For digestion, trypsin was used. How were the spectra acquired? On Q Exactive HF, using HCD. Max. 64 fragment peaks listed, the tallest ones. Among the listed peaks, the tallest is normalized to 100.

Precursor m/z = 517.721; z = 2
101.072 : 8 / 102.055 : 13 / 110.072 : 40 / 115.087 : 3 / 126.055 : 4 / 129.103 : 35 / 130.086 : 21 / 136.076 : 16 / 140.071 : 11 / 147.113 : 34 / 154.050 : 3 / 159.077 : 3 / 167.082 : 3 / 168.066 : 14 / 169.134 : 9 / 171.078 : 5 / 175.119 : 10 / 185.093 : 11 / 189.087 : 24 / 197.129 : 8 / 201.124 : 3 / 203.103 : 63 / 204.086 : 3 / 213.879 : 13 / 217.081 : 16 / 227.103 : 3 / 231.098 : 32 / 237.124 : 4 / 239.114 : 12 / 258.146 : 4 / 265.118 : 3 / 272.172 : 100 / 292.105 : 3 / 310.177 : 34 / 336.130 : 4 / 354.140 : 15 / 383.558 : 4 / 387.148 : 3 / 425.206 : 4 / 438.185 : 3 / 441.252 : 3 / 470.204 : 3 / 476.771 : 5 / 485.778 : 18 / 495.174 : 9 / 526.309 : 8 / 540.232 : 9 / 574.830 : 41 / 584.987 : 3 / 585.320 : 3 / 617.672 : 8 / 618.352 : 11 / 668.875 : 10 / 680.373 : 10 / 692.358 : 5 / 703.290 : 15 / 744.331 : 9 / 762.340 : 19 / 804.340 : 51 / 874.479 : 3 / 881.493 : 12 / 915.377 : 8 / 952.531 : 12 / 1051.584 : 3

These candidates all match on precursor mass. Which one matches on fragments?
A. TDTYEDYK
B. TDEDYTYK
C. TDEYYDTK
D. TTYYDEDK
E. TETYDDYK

TETYDDYK, labeled E.

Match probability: 99%
Annotated peaks:
E immonium 102.055
y1-H2O 129.103
y1-NH3 130.086
Y immonium 136.076
y1 147.113
a2 203.103
b2 231.098
y2 310.177
y3 425.206
int TYDD 495.174
y4 540.232
y5 703.290
y6 804.340
y7-H2O 915.377